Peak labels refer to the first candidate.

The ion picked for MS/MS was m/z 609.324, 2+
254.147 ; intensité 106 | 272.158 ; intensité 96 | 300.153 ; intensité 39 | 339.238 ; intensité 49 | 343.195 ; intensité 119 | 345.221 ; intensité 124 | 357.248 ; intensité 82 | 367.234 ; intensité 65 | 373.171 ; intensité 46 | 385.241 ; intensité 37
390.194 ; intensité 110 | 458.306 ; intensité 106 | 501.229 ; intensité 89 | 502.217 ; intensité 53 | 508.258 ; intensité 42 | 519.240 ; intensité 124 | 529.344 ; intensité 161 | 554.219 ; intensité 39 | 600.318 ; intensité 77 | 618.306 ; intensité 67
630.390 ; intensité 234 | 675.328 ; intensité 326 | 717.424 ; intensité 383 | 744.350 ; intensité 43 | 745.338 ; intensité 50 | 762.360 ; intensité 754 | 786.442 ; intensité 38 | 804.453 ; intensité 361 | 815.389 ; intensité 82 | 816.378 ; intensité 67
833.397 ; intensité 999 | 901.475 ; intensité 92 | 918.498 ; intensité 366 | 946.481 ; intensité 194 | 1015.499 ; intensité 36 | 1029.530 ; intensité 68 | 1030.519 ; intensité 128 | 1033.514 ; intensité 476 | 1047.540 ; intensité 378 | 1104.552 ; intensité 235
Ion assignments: 390.19 -> y3; 519.24 -> y4; 618.31 -> y5; 675.33 -> y6; 762.36 -> y7; 833.40 -> y8; 946.48 -> y9; 1033.51 -> y10; 1104.55 -> y11; 272.16 -> b3; 385.24 -> b4; 373.17 -> y3-NH3; 501.23 -> y4-H2O; 502.22 -> y4-NH3; 744.35 -> y7-H2O; 745.34 -> y7-NH3; 815.39 -> y8-H2O; 816.38 -> y8-NH3; 1015.50 -> y10-H2O; 508.26 -> y10-H2O++; 254.15 -> b3-H2O; 367.23 -> b4-H2O; 357.25 -> a4; 600.32 -> parent-H2O++; 343.20 -> int(ASLA)
Proposed sequence: IASLASGVENEK (0.99)
Modifications: none
Intensity explained: 63%

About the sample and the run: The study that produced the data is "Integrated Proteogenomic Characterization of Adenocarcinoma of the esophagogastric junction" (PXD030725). Species of origin: Homo sapiens. Tissue ground under liquid nitrogen, lysed, TCA precipitated, trypsin digested; phosphopeptides enriched by IMAC; nanoElute reversed-phase gradient, timsTOF Pro in PASEF mode. Sample conditions: material: esophagogastric junction tissue. Digestion was done with trypsin.